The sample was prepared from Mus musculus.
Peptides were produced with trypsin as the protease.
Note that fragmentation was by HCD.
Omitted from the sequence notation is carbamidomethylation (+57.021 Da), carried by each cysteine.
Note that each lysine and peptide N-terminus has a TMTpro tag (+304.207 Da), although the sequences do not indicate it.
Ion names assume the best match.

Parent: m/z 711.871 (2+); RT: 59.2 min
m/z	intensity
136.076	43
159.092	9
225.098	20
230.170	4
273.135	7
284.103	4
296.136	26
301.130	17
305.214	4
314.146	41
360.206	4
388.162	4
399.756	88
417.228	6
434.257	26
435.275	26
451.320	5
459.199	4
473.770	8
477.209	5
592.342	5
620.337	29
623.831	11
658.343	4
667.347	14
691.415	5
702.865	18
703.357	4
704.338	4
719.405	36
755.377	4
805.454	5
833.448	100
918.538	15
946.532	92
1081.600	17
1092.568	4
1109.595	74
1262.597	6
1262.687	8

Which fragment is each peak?
b4 at 833.45; b5 at 946.53; b6 at 1109.60; imm Y at 136.08; y3 at 314.15; b3 at 719.41; b2 at 620.34; y3-H2O at 296.14; b1 at 434.26; int. HS at 225.10; parent-H2O++ at 702.87; int. YH at 301.13; a6 at 1081.60; a5 at 918.54; b8++ at 667.35; b7++ at 623.83; imm W at 159.09; int. YH-CO at 273.14; a4 at 805.45; a3 at 691.42; y4 at 477.21; a2 at 592.34; y4-H2O at 459.20; b8-H2O++ at 658.34; int. YHS at 388.16; y6 at 704.34; intact tag at 305.21; b6-NH3 at 1092.57; parent-NH3++ at 703.36

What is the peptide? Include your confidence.
EWVNLYHSA - very strong